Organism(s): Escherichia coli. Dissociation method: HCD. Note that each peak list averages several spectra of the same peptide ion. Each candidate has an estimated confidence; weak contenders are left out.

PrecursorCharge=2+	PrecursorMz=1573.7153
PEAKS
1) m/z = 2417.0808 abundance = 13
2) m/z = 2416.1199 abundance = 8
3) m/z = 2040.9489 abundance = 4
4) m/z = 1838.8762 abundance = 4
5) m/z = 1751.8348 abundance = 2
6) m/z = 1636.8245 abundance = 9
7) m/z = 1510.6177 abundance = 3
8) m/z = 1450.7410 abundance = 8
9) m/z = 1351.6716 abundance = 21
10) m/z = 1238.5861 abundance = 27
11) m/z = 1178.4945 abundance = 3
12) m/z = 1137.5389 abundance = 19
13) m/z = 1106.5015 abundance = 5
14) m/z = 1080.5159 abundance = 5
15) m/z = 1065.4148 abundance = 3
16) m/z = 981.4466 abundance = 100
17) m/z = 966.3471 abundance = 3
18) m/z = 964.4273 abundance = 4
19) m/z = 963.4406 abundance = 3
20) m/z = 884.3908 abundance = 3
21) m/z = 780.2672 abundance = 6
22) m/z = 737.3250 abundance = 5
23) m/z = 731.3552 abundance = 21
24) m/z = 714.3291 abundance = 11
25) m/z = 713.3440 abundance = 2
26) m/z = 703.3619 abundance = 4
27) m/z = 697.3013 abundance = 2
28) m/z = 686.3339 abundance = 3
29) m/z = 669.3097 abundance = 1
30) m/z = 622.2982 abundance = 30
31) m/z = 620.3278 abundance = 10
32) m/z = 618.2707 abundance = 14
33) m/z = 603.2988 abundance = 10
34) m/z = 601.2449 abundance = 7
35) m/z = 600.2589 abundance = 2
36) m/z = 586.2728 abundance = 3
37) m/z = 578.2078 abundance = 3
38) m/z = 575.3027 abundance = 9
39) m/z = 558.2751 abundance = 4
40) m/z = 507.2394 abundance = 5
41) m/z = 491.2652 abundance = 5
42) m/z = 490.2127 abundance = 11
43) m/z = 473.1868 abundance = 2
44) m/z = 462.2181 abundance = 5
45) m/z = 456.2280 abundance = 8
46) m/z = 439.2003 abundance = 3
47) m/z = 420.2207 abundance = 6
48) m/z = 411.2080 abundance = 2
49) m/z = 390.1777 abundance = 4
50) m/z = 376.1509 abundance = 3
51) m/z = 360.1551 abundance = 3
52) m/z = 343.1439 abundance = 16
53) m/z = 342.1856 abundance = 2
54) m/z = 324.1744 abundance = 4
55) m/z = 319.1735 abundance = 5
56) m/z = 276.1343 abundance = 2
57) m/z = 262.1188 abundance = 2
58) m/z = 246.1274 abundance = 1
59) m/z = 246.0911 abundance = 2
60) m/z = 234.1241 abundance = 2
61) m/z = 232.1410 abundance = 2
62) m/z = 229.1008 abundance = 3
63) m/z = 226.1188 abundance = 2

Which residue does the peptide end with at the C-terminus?
Arginine, R.

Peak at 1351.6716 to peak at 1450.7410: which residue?
It works out to 99.0694, which fits valine (V) (residue mass 99.0684).

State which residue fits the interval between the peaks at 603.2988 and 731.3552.
Observed 128.0564, residue mass 128.0586, matched to glutamine (Q).

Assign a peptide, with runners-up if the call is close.
- LPMNFQPYDSDADW(ox)VITGVPFDMATSGR	0.95

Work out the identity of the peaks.
981.45: y9
622.30: y6
1238.59: y12
1351.67: y13
731.36: b6
1137.54: y11
343.14: int. PMN
618.27: int. PMNFQ
714.33: b6-NH3
490.21: int. PMNF
603.30: b5
575.30: a5
456.23: b4
1450.74: y14
420.22: y4
1080.52: y10
737.33: y7
1106.50: b9
319.17: y3
390.18: int. NFQ
1838.88: y17
703.36: a6
324.17: b3-H2O
964.43: y9-NH3
2040.95: y19
578.21: int. PYDSD
229.10: int. PM
586.27: b5-NH3
376.15: int. PYD
884.39: y8
963.44: y9-H2O
360.16: int. PFD
439.20: b4-NH3
232.14: y2
262.12: int. NF
246.09: int. MN
342.19: b3
234.12: int. NF-CO
276.13: int. FQ
713.34: b6-H2O
226.12: int. QP

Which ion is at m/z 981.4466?
Peak m/z 981.4466 -> y9: the last 9 residues (PFDMATSGR), charge 1+.

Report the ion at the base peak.
The peak at m/z 981.4466 comes from y9, that is, the last 9 residues (PFDMATSGR), charge 1+.

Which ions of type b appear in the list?
b3, b4, b5, b6 and b9.

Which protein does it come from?
Agmatinase (speB, P60651), residues 22 to 49.